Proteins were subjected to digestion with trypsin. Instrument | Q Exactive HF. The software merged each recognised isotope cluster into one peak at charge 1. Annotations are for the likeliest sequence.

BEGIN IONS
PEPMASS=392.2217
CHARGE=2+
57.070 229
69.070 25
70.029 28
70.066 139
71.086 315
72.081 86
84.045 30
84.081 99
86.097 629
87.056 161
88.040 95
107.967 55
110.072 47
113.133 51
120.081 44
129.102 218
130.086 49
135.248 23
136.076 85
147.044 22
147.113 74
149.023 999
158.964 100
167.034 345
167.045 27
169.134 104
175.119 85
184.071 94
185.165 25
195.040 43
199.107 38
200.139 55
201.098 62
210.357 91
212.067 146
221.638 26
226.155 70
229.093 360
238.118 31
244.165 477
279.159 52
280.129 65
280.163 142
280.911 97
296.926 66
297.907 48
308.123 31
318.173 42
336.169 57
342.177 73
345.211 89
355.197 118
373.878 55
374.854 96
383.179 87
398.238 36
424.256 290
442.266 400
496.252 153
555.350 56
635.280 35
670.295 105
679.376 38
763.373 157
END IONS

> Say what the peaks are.
y1 +K: 147.113
y2 +P: 244.165
y3 +T: 345.211
y4 +P: 442.266
y4^2: 221.638
y5 +I: 555.350
b2 +NN: 229.093
b3 +I: 342.177
y1-H2O: 129.102
y1-NH3: 130.086
y2-H2O: 226.155
y4-H2O: 424.256
b2-NH3: 212.067
a1: 87.056
a2: 201.098
immonium P: 70.066
immonium K-NH3: 84.081
immonium L/I: 86.097

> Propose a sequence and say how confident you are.
NNIPTPK
Assignment confidence: 0.99
Next best: none found

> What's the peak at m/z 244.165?
What appears at m/z 244.165 is y2, namely the last 2 residues (PK), charge 1+.